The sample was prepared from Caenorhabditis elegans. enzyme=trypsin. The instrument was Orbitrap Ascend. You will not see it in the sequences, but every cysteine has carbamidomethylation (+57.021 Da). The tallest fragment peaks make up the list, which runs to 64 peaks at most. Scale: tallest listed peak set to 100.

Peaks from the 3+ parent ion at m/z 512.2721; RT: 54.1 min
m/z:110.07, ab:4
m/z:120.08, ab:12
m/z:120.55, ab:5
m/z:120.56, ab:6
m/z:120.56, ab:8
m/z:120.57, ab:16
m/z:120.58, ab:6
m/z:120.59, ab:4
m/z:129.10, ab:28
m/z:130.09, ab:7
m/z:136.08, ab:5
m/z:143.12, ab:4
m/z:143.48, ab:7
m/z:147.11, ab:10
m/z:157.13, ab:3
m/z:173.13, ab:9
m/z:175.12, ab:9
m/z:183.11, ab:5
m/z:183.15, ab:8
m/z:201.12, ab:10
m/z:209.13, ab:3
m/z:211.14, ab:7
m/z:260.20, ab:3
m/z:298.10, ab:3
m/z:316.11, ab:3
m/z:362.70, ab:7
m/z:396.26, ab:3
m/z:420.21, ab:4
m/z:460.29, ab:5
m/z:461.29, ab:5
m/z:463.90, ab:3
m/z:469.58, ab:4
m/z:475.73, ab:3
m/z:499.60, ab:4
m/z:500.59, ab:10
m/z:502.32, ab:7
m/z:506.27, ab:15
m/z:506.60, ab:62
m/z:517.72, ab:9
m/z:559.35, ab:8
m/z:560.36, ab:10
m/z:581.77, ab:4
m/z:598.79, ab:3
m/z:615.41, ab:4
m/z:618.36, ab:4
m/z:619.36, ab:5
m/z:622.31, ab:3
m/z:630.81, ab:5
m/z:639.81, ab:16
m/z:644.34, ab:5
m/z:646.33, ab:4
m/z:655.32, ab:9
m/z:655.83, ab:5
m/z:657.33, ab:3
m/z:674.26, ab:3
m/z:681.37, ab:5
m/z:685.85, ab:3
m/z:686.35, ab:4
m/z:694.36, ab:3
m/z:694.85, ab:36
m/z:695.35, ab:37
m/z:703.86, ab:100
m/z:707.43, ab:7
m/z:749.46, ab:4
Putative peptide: KPLVEEDALEILK with a calcium ion in place of two protons (+37.947 Da); the site is not settled
Chance of being right: 0.90
Runners-up: none close
Protein match: Condensin complex subunit capg-1 (capg-1, G5EFJ4)
Species: Caenorhabditis elegans
Precursor neutral mass: 1533.794 Da
Assignments:
  147.11 y1
  260.20 y2
  502.32 y4
  615.41 y5
  420.21 y7^2
  598.79 y10^2
  703.86 y12^2
  469.58 y12^3
  581.77 b10^2
  694.85 b12^2
  129.10 y1-18
  130.09 y1-17
  475.73 y8-18^2
  646.33 y11-18^2
  695.35 y12-17^2
  209.13 b2-17
  211.14 b4-17^2
  685.85 b12-18^2
  686.35 b12-17^2
  506.27 precursor-18^3
  506.60 precursor-17^3